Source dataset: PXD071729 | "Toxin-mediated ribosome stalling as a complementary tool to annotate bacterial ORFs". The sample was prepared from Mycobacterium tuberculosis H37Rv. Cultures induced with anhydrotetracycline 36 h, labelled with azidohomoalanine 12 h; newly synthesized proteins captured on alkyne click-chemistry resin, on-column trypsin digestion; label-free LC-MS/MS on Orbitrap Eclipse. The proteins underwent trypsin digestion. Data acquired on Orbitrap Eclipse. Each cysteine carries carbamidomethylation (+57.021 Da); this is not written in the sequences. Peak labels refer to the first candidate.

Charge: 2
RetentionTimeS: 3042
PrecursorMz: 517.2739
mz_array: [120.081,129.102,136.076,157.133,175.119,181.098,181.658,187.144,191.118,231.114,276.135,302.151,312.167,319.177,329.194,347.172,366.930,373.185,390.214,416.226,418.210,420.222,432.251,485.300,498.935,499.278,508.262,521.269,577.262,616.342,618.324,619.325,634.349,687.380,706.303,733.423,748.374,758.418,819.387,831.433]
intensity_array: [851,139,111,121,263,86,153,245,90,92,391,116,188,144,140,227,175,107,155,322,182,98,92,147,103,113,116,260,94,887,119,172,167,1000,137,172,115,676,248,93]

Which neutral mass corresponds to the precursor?
The m/z less the proton mass (1.00728), all multiplied by 2, is 1032.533 Da.

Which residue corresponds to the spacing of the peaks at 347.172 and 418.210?
Here the gap is 71.038, a match for alanine (A) with its residue mass of 71.037.

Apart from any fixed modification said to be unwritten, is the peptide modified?
No, none to report.

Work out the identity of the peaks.
175.12 -> y1 +R, 329.19 -> y3 +PG, 416.23 -> y4 +S, 616.34 -> y6 +VT, 687.38 -> y7 +A, 758.42 -> y8 +A, 276.14 -> b3 +AGF, 347.17 -> b4 +A, 418.21 -> b5 +A, 618.32 -> b7 +VT, 312.17 -> y3-NH3, 319.18 -> a4, 390.21 -> a5, 120.08 -> imm(F)

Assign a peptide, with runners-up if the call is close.
AGFAAVTSPGR (0.99)

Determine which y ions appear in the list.
y1, y3, y4, y6, y7 and y8.

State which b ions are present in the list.
b3, b4, b5 and b7.

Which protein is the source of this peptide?
Dihydrofolate synthase/folylpolyglutamate synthase (folC, I6Y0R5), residues 328 to 338.